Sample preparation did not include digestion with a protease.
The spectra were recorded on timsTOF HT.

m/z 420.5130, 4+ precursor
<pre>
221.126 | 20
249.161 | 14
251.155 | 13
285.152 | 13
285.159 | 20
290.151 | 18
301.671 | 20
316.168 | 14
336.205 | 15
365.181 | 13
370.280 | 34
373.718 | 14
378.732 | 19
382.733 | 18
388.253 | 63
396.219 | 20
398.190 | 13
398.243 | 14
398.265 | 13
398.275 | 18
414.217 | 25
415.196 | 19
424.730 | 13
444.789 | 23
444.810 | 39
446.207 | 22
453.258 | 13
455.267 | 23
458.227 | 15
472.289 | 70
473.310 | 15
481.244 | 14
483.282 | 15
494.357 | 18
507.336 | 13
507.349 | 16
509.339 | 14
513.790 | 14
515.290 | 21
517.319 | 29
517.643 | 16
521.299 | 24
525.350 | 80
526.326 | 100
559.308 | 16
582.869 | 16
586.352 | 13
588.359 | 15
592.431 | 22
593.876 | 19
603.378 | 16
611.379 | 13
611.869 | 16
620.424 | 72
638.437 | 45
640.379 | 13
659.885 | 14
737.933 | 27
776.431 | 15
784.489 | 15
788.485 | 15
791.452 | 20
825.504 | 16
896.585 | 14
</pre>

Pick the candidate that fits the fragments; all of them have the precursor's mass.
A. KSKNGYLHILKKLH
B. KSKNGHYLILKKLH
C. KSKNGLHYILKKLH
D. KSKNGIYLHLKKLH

D, peptide KSKNGIYLHLKKLH.

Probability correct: 0.99
Marked peaks: 526.33 y8++, 525.35 y4, 388.25 y6++, 638.44 y5, 370.28 internal LKK, 414.22 internal YLH, 521.30 b9++, 444.79 y7++, 515.29 b5, 791.45 b7, 285.16 internal NGI, 221.13 b4-NH3++, 396.22 b7++, 517.64 y13+++, 582.87 y9++, 659.89 y11-NH3++, 611.38 y10++